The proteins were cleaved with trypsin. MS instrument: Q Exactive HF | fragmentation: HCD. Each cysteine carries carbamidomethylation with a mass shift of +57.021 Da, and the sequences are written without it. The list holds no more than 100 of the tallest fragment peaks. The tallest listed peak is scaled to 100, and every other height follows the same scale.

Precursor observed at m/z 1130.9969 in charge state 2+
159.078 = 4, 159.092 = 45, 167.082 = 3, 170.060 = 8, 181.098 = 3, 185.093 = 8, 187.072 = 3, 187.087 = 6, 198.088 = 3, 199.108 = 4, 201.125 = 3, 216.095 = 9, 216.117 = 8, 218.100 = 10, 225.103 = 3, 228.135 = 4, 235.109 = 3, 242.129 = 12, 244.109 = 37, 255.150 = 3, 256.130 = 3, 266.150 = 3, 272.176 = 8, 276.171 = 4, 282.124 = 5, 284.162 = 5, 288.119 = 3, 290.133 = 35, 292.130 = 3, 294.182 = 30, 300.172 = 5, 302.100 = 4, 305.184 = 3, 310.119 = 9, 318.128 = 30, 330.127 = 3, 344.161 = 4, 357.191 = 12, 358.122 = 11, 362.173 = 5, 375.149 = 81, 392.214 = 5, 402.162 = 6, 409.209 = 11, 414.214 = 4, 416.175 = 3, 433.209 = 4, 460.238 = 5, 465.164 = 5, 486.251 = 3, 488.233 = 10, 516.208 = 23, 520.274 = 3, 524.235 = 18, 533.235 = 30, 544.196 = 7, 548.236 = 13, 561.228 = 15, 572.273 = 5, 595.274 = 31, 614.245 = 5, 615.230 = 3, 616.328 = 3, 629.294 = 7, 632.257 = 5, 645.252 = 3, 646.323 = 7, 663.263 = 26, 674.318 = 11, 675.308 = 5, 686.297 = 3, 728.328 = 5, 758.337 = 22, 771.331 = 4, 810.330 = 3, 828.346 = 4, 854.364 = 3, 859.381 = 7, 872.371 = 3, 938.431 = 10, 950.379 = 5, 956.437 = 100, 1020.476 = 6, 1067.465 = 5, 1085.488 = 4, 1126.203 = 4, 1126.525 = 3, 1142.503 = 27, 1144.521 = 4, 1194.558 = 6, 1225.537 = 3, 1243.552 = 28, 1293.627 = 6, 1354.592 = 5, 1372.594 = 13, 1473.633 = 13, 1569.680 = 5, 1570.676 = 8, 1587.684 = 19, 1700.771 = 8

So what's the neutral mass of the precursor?
2259.979 Da = 2 × (m/z − 1.00728).

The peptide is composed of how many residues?
Residues: 19.

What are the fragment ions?
294.182 y2, 409.209 y3, 524.235 y4, 595.274 y5, 758.337 y6, 859.381 y7, 956.437 y8, 1085.488 y9, 1142.503 y10, 1243.552 y11, 1372.594 y12, 1473.633 y13, 1587.684 y14, 1700.771 y15, 318.128 b2, 375.149 b3, 561.228 b4, 674.318 b5, 276.171 y2-H2O, 938.431 y8-H2O, 1067.465 y9-H2O, 1225.537 y11-H2O, 1354.592 y12-H2O, 1569.680 y14-H2O, 771.331 b6-NH3, 872.371 b7-NH3, 290.133 a2, 533.235 a4, 646.323 a5, 159.078 internal TG, 181.098 internal PT-H2O, 187.072 internal GE, 199.108 internal PT, 228.135 internal IN, 235.109 internal YA, 244.109 internal GW, 272.176 internal WI-CO, 288.119 internal ETG, 300.172 internal WI, 302.100 internal ADD, 344.161 internal PTY-H2O, 357.191 internal GWI, 362.173 internal PTY, 414.214 internal WIN, 433.209 internal PTYA, 465.164 internal YADD, 488.233 internal MGWI, 548.236 internal PTYAD, 663.263 internal PTYADD, 159.092 immonium W, 1570.676 y14-H2O iso1

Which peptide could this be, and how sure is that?
WMGWINTETGEPTYADDFK, secure, 99%

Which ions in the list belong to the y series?
y2, y3, y4, y5, y6, y7, y8, y9, y10, y11, y12, y13, y14 and y15.

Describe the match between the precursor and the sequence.
The error is +0.4 ppm relative to the theoretical m/z of 1130.9964.